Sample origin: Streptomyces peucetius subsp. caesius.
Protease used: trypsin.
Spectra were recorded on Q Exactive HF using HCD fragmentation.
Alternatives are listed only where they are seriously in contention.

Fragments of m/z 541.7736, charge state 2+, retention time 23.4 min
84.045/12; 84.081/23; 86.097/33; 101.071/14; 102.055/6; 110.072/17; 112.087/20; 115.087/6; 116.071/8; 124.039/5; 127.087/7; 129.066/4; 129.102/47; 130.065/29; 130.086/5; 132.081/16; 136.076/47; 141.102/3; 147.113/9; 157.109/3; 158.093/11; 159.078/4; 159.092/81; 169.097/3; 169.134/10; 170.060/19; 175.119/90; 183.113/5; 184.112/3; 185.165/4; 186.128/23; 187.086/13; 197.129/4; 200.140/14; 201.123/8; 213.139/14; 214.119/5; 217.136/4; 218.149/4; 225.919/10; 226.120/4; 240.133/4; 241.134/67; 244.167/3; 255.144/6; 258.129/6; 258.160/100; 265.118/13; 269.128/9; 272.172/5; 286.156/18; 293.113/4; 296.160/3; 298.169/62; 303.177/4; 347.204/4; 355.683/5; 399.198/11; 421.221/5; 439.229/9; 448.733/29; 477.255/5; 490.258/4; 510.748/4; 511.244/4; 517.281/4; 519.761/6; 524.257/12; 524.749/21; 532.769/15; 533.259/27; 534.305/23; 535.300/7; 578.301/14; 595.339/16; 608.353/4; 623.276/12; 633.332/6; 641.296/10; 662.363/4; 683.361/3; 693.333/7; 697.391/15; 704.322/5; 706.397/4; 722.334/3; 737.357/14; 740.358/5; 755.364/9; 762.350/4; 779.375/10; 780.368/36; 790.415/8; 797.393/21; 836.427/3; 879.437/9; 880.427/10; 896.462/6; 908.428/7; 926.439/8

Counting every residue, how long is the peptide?
8 residues in total.

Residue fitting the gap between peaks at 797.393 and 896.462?
The step is 99.069; valine (V) has residue mass 99.068 and matches it.

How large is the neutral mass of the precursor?
1081.533 Da, found by subtracting 1.00728 from the m/z and multiplying the difference by 2.

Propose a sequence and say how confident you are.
{"WVSDTYRR": 0.98}

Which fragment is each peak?
175.119 y1; 298.169 y4 2+; 355.683 y5 2+; 797.393 y6; 399.198 y6 2+; 896.462 y7; 448.733 y7 2+; 286.156 b2; 908.428 b7; 157.109 y1-H2O; 158.093 y1-NH3; 477.255 y3-NH3; 578.301 y4-NH3; 693.333 y5-NH3; 779.375 y6-H2O; 780.368 y6-NH3; 879.437 y7-NH3; 258.160 a2; 880.427 a7; 532.769 prec-H2O 2+; 533.259 prec-NH3 2+; 265.118 internal-TY; 421.221 internal-TYR; 112.087 immonium R-NH3; 136.076 immonium Y; 159.092 immonium W

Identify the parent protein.
Ribonuclease J (rnj, A0ABY6IG02), residues 543 to 550.